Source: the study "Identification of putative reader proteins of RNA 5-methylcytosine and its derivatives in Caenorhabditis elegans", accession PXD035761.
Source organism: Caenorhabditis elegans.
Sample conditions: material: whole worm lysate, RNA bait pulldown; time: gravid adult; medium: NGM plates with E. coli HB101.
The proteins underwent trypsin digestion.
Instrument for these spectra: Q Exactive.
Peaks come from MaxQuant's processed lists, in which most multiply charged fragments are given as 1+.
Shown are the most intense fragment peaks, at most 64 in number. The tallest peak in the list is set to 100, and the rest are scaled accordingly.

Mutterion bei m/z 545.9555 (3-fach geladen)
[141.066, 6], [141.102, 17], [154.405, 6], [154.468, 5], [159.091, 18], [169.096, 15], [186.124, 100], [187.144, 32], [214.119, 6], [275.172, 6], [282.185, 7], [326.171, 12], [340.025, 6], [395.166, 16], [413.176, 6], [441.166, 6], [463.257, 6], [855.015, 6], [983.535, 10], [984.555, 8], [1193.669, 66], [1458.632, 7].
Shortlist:
1) NVDNPLDLMHLVQK [probable, 90%]
Modifications: none; Precursor mass error: -0.2 ppm; Bond coverage: 4 of 13; Order not shown by the fragments: N1-V2, D3-N4, P5-L6, D7-V12, Q13-K14
Peaks accounted for: a2 186.124 | y10 1193.669 | internal PLD 326.171 | y8 983.535 | b2 214.119 | y2 275.172